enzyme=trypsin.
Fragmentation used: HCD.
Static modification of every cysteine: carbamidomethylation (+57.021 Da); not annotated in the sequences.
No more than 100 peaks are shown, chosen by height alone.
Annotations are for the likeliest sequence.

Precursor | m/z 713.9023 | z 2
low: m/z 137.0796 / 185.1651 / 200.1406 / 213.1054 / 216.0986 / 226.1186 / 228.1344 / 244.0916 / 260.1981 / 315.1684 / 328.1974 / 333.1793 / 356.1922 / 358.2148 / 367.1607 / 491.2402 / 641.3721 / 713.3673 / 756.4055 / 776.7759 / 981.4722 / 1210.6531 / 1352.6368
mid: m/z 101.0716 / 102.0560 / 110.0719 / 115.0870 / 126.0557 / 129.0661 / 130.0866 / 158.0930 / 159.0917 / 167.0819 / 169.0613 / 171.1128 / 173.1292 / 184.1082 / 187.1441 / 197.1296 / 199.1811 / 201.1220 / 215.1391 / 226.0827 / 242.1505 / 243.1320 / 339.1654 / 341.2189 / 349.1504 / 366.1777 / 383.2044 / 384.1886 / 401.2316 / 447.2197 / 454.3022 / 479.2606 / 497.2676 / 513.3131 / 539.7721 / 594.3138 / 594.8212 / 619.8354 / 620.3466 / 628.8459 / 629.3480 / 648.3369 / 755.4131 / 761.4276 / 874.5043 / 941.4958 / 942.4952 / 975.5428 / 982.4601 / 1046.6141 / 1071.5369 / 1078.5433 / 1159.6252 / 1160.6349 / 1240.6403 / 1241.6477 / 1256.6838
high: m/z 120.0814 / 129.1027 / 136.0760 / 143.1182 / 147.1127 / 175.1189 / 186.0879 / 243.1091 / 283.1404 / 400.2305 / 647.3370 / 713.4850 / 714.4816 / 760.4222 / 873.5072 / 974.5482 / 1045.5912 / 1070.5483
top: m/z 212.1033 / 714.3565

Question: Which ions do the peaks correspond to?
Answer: 760.4222 y7; 283.1404 PNA internal; 647.3370 y6; 143.1182 a2; 974.5482 y9; 147.1127 y1; 129.1027 y1-H2O; 1045.5912 y10; 873.5072 y8; 628.8459 y12^2+; 171.1128 b2; 761.4276 y7 iso1; 447.2197 y4; 1159.6252 y11; 479.2606 y9-NH3^2+; 629.3480 y12^2+ iso1; 975.5428 y9 iso1; 130.0866 y1-NH3; 648.3369 y6 iso1; 619.8354 y12-H2O^2+; 1160.6349 y11 iso1; 102.0560 immonium E; 1256.6838 y12; 384.1886 PNAT internal; 874.5043 y8 iso1; 315.1684 y3-H2O; 333.1793 y3

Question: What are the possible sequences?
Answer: AVPNATIISLNGEK [confident]
Apparently also in the isolation window: GQGIEWNQLPQR, charge 2, m/z 713.37; its peaks: 175.1189 y1; 186.0879 b2; 243.1091 b3; 356.1922 b4; 400.2305 y3; 513.3131 y4; 641.3721 y5; 755.4131 y6; 941.4958 y7; 1240.6403 y10